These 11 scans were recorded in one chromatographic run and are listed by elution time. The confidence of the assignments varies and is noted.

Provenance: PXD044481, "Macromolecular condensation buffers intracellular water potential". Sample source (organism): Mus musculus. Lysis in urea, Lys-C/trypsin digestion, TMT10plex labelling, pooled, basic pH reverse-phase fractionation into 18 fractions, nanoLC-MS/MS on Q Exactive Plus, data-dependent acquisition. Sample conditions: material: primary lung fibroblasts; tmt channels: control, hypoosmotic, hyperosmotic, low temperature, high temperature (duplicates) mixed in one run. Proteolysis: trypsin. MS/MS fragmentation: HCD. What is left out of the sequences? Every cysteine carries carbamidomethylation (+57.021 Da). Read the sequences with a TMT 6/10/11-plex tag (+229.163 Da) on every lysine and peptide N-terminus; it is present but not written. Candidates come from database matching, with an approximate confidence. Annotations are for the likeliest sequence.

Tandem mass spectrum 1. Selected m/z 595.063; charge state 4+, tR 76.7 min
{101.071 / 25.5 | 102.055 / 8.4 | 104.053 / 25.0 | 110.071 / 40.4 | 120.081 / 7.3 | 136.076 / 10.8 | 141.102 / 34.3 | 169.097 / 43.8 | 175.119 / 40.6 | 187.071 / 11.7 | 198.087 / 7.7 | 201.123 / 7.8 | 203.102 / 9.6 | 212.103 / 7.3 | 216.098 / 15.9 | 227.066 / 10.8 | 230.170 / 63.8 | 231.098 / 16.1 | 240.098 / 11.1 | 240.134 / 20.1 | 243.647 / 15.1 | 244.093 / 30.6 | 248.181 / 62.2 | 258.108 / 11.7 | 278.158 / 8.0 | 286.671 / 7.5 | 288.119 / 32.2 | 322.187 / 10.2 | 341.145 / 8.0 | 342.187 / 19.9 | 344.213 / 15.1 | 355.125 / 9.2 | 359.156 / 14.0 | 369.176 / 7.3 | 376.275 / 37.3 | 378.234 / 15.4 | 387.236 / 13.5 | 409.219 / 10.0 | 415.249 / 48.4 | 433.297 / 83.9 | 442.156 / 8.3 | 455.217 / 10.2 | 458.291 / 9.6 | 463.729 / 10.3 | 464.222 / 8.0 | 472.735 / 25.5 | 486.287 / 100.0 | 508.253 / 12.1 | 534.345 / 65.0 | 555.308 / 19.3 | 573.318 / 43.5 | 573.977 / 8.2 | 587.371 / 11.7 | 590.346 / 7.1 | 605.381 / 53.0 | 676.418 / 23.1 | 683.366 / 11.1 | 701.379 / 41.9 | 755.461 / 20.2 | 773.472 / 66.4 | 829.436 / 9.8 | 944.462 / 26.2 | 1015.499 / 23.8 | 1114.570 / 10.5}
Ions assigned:
m/z 486.287: b3
m/z 433.297: y2
m/z 773.472: y6
m/z 534.345: y3
m/z 230.170: cleaved tag
m/z 605.381: y4
m/z 415.249: b2
m/z 169.097: internal PA
m/z 573.318: b4
m/z 701.379: b5
m/z 376.275: y1
m/z 141.102: internal PA-CO
m/z 288.119: internal TEG
m/z 244.093: internal QD
m/z 944.462: b7
m/z 101.071: imm(Q)
m/z 104.053: imm(M)
m/z 1015.499: b8
m/z 676.418: y5
m/z 755.461: y6-H2O
m/z 240.134: internal PAA
m/z 555.308: b4-H2O
m/z 231.098: internal TE
m/z 216.098: internal SQ
m/z 378.234: y6-H2O(2+)
m/z 344.213: b1
m/z 359.156: internal TEGA
m/z 387.236: y6(2+)
m/z 258.108: internal EGA
m/z 187.071: internal DA
m/z 587.371: y4-H2O
m/z 240.098: internal EGA-H2O
m/z 683.366: b5-H2O
m/z 1114.570: b9
m/z 829.436: b6
m/z 458.291: a3
m/z 203.102: internal TE-CO
m/z 102.055: imm(E)
m/z 201.123: internal VT
m/z 198.087: internal SQ-H2O
Candidates, best first:
- NAASQQDAVTEGAMPAATGK selected as M+1 [confident, 99%]
Chemical formula: C93[13C]8H168N26[15N]2O35S | Residues whose order the peaks leave open: T10-M14

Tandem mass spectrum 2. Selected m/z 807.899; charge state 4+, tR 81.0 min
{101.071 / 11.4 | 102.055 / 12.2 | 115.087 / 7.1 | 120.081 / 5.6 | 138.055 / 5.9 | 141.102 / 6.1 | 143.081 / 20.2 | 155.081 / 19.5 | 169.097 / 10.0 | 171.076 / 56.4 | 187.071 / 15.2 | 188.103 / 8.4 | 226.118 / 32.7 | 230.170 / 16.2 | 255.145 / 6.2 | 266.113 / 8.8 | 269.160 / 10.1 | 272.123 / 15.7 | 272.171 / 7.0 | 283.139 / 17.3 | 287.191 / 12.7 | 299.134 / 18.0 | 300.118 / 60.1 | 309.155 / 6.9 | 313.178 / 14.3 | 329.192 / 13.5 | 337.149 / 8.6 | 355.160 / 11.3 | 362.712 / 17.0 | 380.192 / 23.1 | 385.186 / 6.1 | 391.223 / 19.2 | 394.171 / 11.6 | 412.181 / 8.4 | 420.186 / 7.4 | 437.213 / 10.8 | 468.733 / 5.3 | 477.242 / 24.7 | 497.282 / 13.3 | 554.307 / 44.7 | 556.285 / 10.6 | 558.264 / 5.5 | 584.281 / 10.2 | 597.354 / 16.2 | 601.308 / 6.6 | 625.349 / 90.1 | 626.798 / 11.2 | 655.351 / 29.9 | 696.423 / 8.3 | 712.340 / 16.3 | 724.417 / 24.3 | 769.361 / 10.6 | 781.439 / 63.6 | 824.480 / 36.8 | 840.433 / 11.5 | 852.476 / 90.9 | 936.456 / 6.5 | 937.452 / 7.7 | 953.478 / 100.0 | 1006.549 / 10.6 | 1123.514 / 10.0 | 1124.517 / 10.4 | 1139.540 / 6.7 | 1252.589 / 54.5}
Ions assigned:
m/z 953.478: y11
m/z 554.307: y6
m/z 477.242: y11(2+)
m/z 230.170: cleaved tag
m/z 329.192: y3
m/z 497.282: y5
m/z 287.191: b1
m/z 102.055: imm(E)
m/z 101.071: imm(Q)
m/z 937.452: y11-NH3+i
m/z 272.171: y2
m/z 1139.540: y13
m/z 936.456: y11-NH3
m/z 255.145: y2-NH3
m/z 120.081: imm(F)
m/z 468.733: y11-NH3(2+)
Candidates, best first:
- GHRGFSGLQGPPGSPGSPGEQ(+0.98)GPSGASGPAGPR selected as M+1 [tentative, 50%]
- GHRGFSGLQ(+0.98)GPPGSPGSPGEQGPSGASGPAGPR selected as M+1 [doubtful, 5%]
- anything else [tentative, 45%]

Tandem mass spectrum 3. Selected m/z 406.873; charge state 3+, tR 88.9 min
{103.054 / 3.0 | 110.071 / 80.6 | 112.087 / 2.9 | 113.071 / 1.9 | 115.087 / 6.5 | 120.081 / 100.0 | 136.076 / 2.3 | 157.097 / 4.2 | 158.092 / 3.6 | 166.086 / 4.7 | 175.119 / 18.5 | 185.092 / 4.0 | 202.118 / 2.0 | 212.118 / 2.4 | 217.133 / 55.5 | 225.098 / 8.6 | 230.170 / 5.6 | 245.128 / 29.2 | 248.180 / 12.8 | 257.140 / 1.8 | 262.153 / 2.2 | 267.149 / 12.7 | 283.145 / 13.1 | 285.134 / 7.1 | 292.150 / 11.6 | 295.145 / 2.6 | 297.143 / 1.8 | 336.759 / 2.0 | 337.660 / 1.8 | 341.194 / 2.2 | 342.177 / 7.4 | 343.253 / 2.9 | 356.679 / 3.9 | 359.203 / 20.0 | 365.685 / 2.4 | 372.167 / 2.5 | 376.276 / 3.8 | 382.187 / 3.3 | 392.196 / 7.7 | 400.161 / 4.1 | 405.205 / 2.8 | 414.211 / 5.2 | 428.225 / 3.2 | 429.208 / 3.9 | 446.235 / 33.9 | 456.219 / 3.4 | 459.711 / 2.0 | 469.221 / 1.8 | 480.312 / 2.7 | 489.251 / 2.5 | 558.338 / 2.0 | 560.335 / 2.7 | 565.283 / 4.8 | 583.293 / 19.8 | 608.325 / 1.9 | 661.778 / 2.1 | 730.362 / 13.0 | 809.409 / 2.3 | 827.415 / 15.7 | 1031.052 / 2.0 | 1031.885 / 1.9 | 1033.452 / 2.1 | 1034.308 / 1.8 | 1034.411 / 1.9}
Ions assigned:
m/z 245.128: y2-NH3
m/z 175.119: y1
m/z 827.415: b6
m/z 730.362: b5
m/z 230.170: cleaved tag
m/z 158.092: y1-NH3
m/z 112.087: imm(R-NH3)
m/z 809.409: b6-H2O
m/z 262.153: y2
Candidates, best first:
- VDGDNPESR selected as M+1 [doubtful, 25%]
- DNDREPSR selected as M+1 [doubtful, 15%]
- anything else [tentative, 60%]

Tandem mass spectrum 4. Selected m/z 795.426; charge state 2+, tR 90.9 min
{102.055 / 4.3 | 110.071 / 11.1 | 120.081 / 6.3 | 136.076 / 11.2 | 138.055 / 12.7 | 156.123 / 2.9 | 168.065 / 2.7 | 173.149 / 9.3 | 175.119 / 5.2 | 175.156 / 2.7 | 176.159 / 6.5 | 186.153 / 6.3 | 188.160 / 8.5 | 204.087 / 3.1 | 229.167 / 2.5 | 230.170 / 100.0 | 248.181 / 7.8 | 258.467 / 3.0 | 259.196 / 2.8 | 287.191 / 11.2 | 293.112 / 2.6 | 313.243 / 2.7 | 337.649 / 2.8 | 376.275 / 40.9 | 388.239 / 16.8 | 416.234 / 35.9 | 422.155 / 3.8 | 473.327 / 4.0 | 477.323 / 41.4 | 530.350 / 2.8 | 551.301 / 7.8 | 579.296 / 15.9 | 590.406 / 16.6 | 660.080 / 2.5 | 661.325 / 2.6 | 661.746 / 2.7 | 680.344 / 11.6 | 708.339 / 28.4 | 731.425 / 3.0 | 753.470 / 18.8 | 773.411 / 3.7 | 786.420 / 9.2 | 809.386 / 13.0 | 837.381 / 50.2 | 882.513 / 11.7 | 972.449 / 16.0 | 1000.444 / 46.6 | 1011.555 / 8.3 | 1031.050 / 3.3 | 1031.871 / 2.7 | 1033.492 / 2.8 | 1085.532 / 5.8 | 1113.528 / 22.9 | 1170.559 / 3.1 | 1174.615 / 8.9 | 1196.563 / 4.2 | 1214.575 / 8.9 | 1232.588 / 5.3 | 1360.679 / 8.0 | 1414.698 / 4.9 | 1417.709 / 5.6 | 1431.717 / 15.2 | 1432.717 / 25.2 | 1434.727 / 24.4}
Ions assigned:
m/z 230.170: cleaved tag
m/z 837.381: b5
m/z 1000.444: b6
m/z 477.323: y2
m/z 376.275: y1
m/z 416.234: b2
m/z 708.339: b4
m/z 1113.528: b7
m/z 753.470: y4
m/z 388.239: a2
m/z 590.406: y3
m/z 972.449: a6
m/z 579.296: b3
m/z 809.386: a5
m/z 882.513: y5
m/z 680.344: a4
m/z 136.076: imm(Y)
m/z 287.191: b1
m/z 786.420: precursor-H2O(2+)
m/z 1174.615: y7
m/z 1214.575: b8
m/z 1011.555: y6
m/z 551.301: a3
m/z 1085.532: a7
m/z 102.055: imm(E)
m/z 1196.563: b8-H2O
m/z 422.155: internal EYE
m/z 259.196: a1
m/z 293.112: internal EY
Candidates, best first:
- GEYEEYITK [confident, 99%]
Chemical formula: C67[13C]8H114N12[15N]2O23 | Residues whose order the peaks leave open: none

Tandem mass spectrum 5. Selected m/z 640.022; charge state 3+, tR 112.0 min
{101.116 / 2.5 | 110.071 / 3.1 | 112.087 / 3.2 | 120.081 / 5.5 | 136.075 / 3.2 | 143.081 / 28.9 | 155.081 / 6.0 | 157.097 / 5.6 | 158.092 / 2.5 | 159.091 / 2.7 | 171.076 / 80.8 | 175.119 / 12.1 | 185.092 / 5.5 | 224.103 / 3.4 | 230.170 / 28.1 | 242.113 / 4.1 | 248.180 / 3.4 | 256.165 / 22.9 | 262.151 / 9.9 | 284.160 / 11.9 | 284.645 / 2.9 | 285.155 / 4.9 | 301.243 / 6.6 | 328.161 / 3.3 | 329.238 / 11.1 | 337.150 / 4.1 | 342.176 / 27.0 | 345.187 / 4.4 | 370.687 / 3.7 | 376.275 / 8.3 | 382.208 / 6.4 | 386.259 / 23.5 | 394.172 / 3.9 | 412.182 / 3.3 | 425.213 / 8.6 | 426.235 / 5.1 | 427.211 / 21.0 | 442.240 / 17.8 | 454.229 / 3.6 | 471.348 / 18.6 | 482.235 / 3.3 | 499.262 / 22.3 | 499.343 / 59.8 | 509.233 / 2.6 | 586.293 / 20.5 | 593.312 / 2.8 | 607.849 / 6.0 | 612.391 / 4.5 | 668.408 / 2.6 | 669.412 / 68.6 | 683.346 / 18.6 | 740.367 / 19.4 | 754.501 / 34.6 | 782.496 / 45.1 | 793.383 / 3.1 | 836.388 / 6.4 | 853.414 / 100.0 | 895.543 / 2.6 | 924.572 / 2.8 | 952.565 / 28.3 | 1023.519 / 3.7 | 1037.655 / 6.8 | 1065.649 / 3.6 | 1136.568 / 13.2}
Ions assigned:
m/z 853.414: y9
m/z 171.076: internal P(+15.99)G
m/z 669.412: b5
m/z 499.343: b3
m/z 782.496: b6
m/z 754.501: a6
m/z 143.081: internal P(+15.99)G-CO
m/z 952.565: b8
m/z 230.170: cleaved tag
m/z 342.176: y7(2+)
m/z 386.259: b2
m/z 499.262: y5
m/z 427.211: y9(2+)
m/z 586.293: y6
m/z 740.367: y8
m/z 471.348: a3
m/z 683.346: y7
m/z 442.240: y4
m/z 1136.568: y12
m/z 175.119: y1
m/z 284.160: internal GLP(+15.99)
m/z 329.238: b1
m/z 425.213: y4-NH3
m/z 1037.655: a9
m/z 301.243: a1
m/z 836.388: y9-NH3
m/z 155.081: internal GP
m/z 157.097: internal PS-CO
m/z 185.092: internal PS
m/z 612.391: b4
m/z 345.187: y3
m/z 242.113: internal GPS
m/z 370.687: y8(2+)
m/z 1023.519: y11
m/z 1065.649: b9
m/z 454.229: internal P(+15.99)GLP(+15.99)G
m/z 224.103: internal GPS-H2O
m/z 482.235: y5-NH3
m/z 412.182: internal P(+15.99)GPSG
m/z 328.161: y3-NH3
m/z 112.087: imm(R-NH3)
m/z 284.645: y6-H2O(2+)
m/z 924.572: a8
m/z 895.543: b7
m/z 509.233: internal P(+15.99)GPSGP
m/z 158.092: y1-NH3
Candidates, best first:
- VGLP(+15.99)GLP(+15.99)GLP(+15.99)GPSGPP(+15.99)GR [leaning, 75%]
- anything else [doubtful, 25%]

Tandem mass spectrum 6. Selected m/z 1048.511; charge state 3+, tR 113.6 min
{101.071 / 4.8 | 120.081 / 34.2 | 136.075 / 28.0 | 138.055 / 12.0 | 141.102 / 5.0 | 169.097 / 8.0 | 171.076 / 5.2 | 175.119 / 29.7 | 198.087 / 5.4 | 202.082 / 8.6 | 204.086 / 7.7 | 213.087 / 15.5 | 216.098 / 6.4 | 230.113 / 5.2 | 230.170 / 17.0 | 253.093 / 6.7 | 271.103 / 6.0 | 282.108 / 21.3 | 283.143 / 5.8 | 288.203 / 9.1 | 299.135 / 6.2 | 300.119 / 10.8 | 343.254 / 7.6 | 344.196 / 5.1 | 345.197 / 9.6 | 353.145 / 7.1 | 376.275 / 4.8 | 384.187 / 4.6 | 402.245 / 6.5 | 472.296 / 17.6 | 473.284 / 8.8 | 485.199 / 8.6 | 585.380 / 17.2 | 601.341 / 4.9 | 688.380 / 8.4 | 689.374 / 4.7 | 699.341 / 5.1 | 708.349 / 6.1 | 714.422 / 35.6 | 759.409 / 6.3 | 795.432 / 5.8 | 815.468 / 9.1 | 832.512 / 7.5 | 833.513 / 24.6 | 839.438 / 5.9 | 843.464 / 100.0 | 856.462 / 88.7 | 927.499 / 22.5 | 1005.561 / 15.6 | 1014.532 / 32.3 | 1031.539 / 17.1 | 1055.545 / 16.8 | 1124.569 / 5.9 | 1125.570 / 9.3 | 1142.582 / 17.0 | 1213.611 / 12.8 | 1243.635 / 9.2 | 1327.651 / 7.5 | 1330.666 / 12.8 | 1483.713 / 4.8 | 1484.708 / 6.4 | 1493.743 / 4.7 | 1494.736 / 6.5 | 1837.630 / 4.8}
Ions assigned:
m/z 843.464: b5
m/z 856.462: y8
m/z 714.422: b4
m/z 120.081: imm(F)
m/z 1014.532: y10
m/z 175.119: y1
m/z 136.075: imm(Y)
m/z 927.499: y9
m/z 282.108: internal PDS-H2O
m/z 472.296: b2
m/z 585.380: b3
m/z 230.170: cleaved tag
m/z 1142.582: b8
m/z 1055.545: b7
m/z 213.087: internal PD
m/z 1213.611: b9
m/z 1330.666: y13
m/z 300.119: internal PDS
m/z 1125.570: y11-NH3
m/z 1243.635: y12
m/z 815.468: a5
m/z 288.203: y2
m/z 473.284: y4
m/z 202.082: internal NS
m/z 485.199: internal SSFY
m/z 688.380: y6
m/z 169.097: internal AP
m/z 343.254: b1
m/z 1327.651: b10
m/z 402.245: y3
m/z 1494.736: y14+i
m/z 1484.708: b12-H2O+i
m/z 216.098: internal QS
m/z 759.409: y7
m/z 839.438: y8-NH3
m/z 1124.569: b8-H2O
m/z 198.087: internal QS-H2O
m/z 230.113: internal TQ
m/z 141.102: internal AP-CO
m/z 601.341: y5
m/z 101.071: imm(Q)
m/z 1483.713: b12-H2O
m/z 1493.743: y14
m/z 384.187: internal QSAP
Candidates, best first:
- LELEEPDSANSSFYSTQSAPASQANLR selected as M+2 [confident, 99%]
Chemical formula: C131[13C]4H210N35[15N]O50 | Residues whose order the peaks leave open: P6-D7, S11-F13, T16-Q17

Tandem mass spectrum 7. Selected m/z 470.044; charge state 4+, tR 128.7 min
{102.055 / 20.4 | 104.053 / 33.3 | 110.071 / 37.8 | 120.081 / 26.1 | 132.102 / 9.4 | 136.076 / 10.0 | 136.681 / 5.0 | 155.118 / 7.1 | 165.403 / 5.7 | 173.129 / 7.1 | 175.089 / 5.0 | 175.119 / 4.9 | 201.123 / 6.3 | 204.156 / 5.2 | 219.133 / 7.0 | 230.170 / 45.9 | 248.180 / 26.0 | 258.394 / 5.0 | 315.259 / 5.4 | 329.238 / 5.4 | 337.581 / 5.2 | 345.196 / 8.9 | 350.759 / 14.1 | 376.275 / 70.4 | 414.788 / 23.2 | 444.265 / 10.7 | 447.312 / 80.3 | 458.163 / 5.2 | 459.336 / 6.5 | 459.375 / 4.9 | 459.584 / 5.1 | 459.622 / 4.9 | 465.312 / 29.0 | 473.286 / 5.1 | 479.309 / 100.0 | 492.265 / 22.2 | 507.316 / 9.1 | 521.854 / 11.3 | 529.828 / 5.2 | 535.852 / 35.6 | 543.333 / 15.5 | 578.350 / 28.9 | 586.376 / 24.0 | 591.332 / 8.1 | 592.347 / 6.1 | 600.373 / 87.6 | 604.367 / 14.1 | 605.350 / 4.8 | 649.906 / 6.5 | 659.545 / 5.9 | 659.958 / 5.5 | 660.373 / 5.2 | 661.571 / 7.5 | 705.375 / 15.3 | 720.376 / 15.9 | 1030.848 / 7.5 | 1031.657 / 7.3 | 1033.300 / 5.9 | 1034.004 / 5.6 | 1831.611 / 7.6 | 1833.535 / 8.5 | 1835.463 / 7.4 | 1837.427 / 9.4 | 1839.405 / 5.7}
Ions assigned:
m/z 479.309: b4(2+)
m/z 600.373: b6(2+)
m/z 447.312: y2
m/z 376.275: y1
m/z 230.170: cleaved tag
m/z 535.852: b5(2+)
m/z 104.053: imm(M)
m/z 578.350: y3
m/z 414.788: b3(2+)
m/z 102.055: imm(E)
m/z 350.759: b2(2+)
m/z 649.906: b7(2+)
m/z 315.259: a1
Candidates, best first:
- LKQEIEVMAK selected as M+1 [confident, 99%]
Chemical formula: C76[13C]12H153N16[15N]3O22S | Residues whose order the peaks leave open: L1-K2

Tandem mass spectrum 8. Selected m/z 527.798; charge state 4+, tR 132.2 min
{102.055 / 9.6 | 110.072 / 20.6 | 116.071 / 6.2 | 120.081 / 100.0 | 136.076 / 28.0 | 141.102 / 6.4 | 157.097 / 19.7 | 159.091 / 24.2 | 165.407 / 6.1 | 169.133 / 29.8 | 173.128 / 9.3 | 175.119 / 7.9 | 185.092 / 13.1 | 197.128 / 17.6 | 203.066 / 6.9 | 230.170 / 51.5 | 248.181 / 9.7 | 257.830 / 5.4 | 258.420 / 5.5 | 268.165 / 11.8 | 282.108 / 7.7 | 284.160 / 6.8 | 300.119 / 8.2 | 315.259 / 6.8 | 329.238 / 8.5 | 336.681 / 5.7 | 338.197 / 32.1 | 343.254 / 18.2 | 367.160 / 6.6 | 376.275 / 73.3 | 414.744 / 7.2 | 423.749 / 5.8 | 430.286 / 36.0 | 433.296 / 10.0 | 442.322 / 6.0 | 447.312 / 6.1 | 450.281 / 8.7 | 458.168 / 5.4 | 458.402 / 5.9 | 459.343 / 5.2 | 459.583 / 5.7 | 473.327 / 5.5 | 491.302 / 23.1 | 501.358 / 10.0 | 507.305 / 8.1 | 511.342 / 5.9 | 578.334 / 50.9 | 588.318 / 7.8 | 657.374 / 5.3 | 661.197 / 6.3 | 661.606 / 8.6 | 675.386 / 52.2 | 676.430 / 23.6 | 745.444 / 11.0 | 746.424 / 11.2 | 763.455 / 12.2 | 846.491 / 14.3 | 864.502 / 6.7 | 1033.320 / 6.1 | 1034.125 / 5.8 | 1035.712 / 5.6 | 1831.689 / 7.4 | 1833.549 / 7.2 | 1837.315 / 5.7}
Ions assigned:
m/z 120.081: imm(F)
m/z 376.275: y1
m/z 675.386: y4
m/z 230.170: cleaved tag
m/z 578.334: y3
m/z 430.286: b2
m/z 338.197: y4(2+)
m/z 169.133: internal PV-CO
m/z 491.302: y2
m/z 157.097: internal SP-CO
m/z 343.254: b1
m/z 197.128: internal PV
m/z 846.491: b6-H2O
m/z 185.092: internal SP
m/z 763.455: b5
m/z 268.165: internal PVA
m/z 746.424: y5
m/z 745.444: b5-H2O
m/z 501.358: a3
m/z 300.119: internal DSP
m/z 282.108: internal DSP-H2O
m/z 203.066: internal DS
m/z 315.259: a1
m/z 284.160: internal SPV
m/z 864.502: b6
m/z 511.342: b3-H2O
m/z 657.374: y4-H2O
Candidates, best first:
- LSVFSTVDSPVAPSDK selected as M+1 [confident, 99%]
Chemical formula: C89[13C]8H157N19[15N]2O30 | Residues whose order the peaks leave open: V3-S5, V7-V11

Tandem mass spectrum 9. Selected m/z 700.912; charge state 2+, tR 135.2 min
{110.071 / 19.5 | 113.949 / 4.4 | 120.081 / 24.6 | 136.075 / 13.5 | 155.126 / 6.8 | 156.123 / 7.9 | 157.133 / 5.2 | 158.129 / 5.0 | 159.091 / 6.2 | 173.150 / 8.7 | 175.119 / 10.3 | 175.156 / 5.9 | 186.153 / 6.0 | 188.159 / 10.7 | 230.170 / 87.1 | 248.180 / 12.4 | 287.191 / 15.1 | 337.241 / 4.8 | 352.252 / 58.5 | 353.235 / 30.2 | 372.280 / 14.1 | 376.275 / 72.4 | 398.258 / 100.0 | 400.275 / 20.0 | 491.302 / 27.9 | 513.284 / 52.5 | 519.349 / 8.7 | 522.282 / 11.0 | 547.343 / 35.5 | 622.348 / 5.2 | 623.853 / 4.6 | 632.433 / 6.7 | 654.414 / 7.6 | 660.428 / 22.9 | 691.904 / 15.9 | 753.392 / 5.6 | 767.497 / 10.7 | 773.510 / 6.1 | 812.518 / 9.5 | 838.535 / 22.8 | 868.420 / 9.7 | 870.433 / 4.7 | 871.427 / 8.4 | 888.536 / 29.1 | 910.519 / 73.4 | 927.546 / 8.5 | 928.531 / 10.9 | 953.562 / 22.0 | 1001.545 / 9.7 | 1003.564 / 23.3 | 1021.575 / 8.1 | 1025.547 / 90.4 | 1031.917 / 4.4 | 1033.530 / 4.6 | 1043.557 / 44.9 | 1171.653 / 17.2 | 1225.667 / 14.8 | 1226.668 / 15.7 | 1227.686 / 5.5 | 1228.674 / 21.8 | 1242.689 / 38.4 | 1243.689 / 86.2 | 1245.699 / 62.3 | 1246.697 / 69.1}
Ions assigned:
m/z 1025.547: b7
m/z 230.170: cleaved tag
m/z 910.519: b6
m/z 376.275: y1
m/z 547.343: b3
m/z 491.302: y2
m/z 120.081: imm(F)
m/z 660.428: b4
m/z 400.275: b2
m/z 691.904: precursor-H2O(2+)
m/z 287.191: b1
m/z 372.280: a2
m/z 1001.545: y6
m/z 519.349: a3
m/z 632.433: a4
m/z 773.510: b5
Candidates, best first:
- GLFIIDDK with a sodium ion in place of a proton (+21.982 Da); the site is not settled [fairly confident, 90%]

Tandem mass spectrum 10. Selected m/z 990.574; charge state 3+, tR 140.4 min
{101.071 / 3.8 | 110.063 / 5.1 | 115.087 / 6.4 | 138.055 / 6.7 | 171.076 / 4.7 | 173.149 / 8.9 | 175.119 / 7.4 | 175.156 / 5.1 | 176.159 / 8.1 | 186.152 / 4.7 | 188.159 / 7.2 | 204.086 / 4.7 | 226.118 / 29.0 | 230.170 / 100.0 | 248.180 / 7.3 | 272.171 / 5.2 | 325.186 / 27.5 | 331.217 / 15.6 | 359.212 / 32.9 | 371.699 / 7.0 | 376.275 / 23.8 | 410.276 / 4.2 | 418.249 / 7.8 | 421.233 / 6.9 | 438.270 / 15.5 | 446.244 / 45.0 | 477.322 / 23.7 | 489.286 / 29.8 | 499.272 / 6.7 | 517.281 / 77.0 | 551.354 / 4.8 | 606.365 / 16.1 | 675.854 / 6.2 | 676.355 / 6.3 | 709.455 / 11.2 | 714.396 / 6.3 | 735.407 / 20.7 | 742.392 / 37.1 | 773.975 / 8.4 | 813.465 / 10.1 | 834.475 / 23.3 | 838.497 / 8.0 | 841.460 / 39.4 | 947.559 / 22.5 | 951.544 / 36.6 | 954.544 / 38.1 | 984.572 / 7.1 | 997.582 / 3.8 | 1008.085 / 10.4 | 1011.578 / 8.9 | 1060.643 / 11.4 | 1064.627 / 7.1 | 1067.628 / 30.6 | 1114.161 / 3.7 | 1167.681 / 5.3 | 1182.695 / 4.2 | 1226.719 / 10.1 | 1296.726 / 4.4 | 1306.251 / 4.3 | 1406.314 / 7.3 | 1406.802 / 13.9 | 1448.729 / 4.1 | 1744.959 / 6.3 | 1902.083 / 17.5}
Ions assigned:
m/z 230.170: cleaved tag
m/z 517.281: b3
m/z 446.244: b2
m/z 841.460: b6
m/z 954.544: b7
m/z 742.392: b5
m/z 951.544: y12(2+)
m/z 359.212: b1
m/z 1067.628: b8
m/z 489.286: a3
m/z 226.118: internal PQ
m/z 325.186: internal PQV
m/z 376.275: y1
m/z 477.322: y2
m/z 834.475: y5
m/z 947.559: y6
m/z 735.407: y4
m/z 1902.083: y12
m/z 606.365: y3
m/z 331.217: a1
m/z 438.270: internal PQVL
m/z 1060.643: y7
m/z 709.455: y8(2+)
m/z 1008.085: y13(2+)
m/z 813.465: a6
m/z 1226.719: y17(2+)
m/z 1011.578: b14(2+)
m/z 773.975: y9(2+)
m/z 838.497: y10(2+)
m/z 418.249: a2
m/z 1064.627: y14(2+)
m/z 499.272: b3-H2O
m/z 714.396: a5
m/z 551.354: internal PQVLL
m/z 101.071: imm(Q)
m/z 1114.161: y15(2+)
Candidates, best first:
- ESAPQVLLPEEEKIIVEETK selected as M+1 [confident, 99%]
Chemical formula: C125[13C]12H229N26[15N]3O42 | Residues whose order the peaks leave open: P4-Q5, P9-E10

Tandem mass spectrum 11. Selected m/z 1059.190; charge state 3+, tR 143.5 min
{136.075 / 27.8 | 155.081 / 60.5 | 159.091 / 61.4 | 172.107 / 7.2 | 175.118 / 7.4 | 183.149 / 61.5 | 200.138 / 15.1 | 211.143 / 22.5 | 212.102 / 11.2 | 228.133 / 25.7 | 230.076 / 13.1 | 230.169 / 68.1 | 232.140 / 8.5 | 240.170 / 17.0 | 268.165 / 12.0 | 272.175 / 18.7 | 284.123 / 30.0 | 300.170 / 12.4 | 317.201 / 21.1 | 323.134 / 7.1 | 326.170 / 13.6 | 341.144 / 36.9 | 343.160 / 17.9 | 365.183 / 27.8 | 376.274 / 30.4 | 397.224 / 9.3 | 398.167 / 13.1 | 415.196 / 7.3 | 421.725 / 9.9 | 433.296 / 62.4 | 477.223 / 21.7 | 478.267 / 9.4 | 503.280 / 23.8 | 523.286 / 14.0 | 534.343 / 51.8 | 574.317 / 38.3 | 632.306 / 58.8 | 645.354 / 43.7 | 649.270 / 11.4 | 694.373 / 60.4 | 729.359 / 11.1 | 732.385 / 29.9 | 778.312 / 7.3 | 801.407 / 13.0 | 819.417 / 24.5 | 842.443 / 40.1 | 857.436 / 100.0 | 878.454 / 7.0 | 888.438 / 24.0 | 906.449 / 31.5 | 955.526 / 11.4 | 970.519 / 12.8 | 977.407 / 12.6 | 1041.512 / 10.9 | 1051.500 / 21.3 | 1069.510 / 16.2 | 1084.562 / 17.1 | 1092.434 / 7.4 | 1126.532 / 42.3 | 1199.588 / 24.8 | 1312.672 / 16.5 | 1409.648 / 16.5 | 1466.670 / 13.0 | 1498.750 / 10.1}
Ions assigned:
m/z 857.436: y5
m/z 230.169: cleaved tag
m/z 433.296: y2
m/z 183.149: internal PI-CO
m/z 159.091: imm(W)
m/z 155.081: internal GP
m/z 694.373: y4
m/z 534.343: y3
m/z 645.354: b4
m/z 1126.532: b9
m/z 574.317: b3
m/z 341.144: internal GPGE
m/z 906.449: b7
m/z 376.274: y1
m/z 284.123: internal PGE
m/z 732.385: b5
m/z 136.075: imm(Y)
m/z 228.133: internal NI
m/z 1199.588: y8
m/z 819.417: b6
m/z 888.438: b7-H2O
m/z 503.280: b2
m/z 211.143: internal PI
m/z 1051.500: b8-H2O
m/z 317.201: b1
m/z 272.175: internal IW-CO
m/z 343.160: internal LDN
m/z 1084.562: y7
m/z 1409.648: b12
m/z 1312.672: y9
m/z 1069.510: b8
m/z 200.138: internal NI-CO
m/z 230.076: internal DN
m/z 1466.670: b13
m/z 801.407: b6-H2O
m/z 970.519: y6
m/z 300.170: internal IW
m/z 268.165: internal GPI
m/z 212.102: internal GPG
m/z 1041.512: a8
m/z 1498.750: y10
m/z 397.224: internal PIW
m/z 415.196: internal WLD
m/z 878.454: a7
Candidates, best first:
- SWAASSSYGPGEGPIWLDNIYCTGK selected as M+1 [confident, 99%]
Chemical formula: C138[13C]8H214N32[15N]2O43S | Residues whose order the peaks leave open: P10-E12, P14-I15